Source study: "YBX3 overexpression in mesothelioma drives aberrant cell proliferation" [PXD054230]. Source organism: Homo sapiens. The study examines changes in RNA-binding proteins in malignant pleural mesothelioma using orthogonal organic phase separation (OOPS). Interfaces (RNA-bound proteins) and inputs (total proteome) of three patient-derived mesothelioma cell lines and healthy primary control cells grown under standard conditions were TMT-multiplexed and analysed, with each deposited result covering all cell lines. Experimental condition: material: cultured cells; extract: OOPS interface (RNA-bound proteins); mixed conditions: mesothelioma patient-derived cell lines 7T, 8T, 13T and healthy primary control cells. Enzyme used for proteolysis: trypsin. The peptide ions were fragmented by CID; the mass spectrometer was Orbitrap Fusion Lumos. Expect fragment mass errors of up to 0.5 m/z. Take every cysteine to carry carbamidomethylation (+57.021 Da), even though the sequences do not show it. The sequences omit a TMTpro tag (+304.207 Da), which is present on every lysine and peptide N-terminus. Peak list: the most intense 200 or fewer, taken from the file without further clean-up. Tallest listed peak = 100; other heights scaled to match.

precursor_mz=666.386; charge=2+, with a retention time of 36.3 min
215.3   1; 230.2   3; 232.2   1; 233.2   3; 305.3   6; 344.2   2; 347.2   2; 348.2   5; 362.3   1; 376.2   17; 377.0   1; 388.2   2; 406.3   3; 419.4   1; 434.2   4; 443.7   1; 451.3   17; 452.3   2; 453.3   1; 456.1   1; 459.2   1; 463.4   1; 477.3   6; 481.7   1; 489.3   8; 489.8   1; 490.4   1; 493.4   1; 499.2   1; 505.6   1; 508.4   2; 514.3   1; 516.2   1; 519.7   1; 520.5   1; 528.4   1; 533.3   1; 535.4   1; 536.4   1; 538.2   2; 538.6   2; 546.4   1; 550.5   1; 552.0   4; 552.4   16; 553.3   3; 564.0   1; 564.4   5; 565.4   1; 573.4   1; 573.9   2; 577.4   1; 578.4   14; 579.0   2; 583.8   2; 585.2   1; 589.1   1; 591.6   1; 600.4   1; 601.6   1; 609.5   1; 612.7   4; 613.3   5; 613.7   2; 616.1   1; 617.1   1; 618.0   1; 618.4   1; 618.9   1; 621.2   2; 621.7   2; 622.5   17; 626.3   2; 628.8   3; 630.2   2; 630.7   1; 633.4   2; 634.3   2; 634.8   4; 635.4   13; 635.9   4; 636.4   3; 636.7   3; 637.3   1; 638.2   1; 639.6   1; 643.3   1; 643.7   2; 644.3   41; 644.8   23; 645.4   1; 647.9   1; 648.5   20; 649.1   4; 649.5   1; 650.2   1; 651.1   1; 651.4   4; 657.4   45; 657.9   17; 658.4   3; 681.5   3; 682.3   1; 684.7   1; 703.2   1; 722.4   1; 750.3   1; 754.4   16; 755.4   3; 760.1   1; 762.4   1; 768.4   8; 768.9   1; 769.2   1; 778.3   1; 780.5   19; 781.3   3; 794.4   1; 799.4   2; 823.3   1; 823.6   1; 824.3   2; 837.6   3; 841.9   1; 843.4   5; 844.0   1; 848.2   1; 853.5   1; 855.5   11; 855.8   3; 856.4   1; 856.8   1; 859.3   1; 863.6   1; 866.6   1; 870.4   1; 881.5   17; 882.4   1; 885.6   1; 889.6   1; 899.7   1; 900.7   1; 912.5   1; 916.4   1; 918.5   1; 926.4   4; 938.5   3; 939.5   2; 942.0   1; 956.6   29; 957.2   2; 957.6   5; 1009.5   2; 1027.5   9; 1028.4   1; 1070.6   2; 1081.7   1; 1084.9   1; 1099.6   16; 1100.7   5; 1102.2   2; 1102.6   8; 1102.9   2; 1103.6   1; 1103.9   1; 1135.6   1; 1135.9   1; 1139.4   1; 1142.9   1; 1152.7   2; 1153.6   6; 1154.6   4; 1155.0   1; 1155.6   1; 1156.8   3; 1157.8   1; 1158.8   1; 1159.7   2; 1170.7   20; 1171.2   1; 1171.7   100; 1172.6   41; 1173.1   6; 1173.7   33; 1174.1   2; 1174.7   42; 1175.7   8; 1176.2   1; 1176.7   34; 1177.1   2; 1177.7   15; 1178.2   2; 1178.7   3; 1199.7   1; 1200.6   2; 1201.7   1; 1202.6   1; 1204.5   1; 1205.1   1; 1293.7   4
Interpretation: ATSSETK [99%]
Mods: only the fixed ones
Monoisotopic mass: 1330.7589 Da
Bonds covered: 6 of 6
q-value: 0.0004
Source protein: Microtubule-actin cross-linking factor 1, isoforms 1/2/3/4/5 (MACF1, Q9UPN3)
Protein positions: 1449-1455
Observed mass: 1330.757 Da
Fragment assignments: [(348.2, "a1"), (376.2, "b1"), (451.3, "y1"), (452.3, "y1 iso1"), (477.3, "b2"), (552.4, "y2"), (553.3, "y2 iso1"), (564.4, "b3"), (565.4, "b3 iso1"), (633.4, "b4-18"), (651.4, "b4"), (657.4, "p-18^2"), (681.5, "y3"), (682.3, "y3 iso1"), (768.4, "y4"), (780.5, "b5"), (781.3, "b5 iso1"), (837.6, "y5-18"), (855.5, "y5"), (881.5, "b6"), (882.4, "b6 iso1"), (938.5, "y6-18"), (939.5, "y6-18 iso1"), (956.6, "y6")]